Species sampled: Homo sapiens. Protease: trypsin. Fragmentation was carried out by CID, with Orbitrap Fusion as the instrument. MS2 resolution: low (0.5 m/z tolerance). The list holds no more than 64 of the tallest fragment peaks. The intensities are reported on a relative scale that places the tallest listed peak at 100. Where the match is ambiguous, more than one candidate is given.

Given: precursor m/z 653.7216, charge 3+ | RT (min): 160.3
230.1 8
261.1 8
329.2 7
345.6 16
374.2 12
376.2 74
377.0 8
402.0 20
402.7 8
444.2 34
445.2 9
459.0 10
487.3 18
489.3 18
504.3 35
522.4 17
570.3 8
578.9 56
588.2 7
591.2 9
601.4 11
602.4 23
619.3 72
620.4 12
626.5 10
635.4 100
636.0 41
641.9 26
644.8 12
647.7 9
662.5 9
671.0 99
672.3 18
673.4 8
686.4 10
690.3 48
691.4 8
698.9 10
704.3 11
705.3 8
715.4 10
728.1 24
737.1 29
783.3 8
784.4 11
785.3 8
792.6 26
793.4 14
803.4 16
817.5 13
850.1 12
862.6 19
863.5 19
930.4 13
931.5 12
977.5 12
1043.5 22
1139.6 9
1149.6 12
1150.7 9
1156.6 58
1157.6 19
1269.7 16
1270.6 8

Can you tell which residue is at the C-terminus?
K = lysine.

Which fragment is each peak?
ion	m/z
y1 +K[+229.1629]	376.2
y2 +Q	504.3
y3 +D	619.3
y4 +A	690.3
y5 +L	803.4
y5^2	402.7
y10^2	686.4
y11^2 +T	737.1
y13^2 +LL	850.1
b2 +IF	261.1
b3 +L	374.2
b4 +L	487.3
b5 +T	588.2
b8 +NNN	930.4
b9 +L	1043.5
b9^2	522.4
b10 +L	1156.6
b10^2	578.9
b11 +L	1269.7
b11^2	635.4
b12^2 +A	671.0
b14^2 +DQ	792.6
y4-18	672.3
b10-17	1139.6
b11-18^2	626.5
b14-18^2	783.3
precursor-18^3	647.7
y1+i	377.0
y3+i	620.4
y4+i	691.4
b10+i	1157.6
b11+i	1270.6

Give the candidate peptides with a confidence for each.
IFLLTNNNLLLADQK[+229.1629]
Confidence in the match: 0.99

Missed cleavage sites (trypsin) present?
Count: 0.

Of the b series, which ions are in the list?
b2, b3, b4, b5, b8, b9, b10, b11, b12 and b14.

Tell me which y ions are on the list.
y1, y2, y3, y4, y5, y10, y11 and y13.

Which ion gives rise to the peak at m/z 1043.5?
For m/z 1043.5, the assignment is b9: the first 9 residues (IFLLTNNNL), charge 1+.